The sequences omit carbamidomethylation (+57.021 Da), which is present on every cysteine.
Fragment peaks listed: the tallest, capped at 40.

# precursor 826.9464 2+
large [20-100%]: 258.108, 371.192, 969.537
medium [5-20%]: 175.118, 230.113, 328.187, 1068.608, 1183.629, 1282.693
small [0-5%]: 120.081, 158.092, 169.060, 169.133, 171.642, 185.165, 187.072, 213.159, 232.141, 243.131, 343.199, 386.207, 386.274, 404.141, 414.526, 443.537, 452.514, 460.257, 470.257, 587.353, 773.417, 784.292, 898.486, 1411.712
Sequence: TTAVPSPTTLPDPSIR (prob. 0.60) / TTAPVSPTTLPDPSIR (prob. 0.30)
Fragment matches, assuming the first: y1-NH3 (158.092), y1 (175.118), b5 (470.257), y8 (898.486), b10 (969.537), y11 (1183.629)

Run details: Biological source: Mus musculus. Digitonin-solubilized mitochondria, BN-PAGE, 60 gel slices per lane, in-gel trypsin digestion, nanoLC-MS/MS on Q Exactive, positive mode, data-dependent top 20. Sample details: material: heart mitochondria; extract: digitonin, BN-PAGE gel slices. For digestion, trypsin was used. Spectrometer: Q Exactive. The software merged each recognised isotope cluster into one peak at charge 1.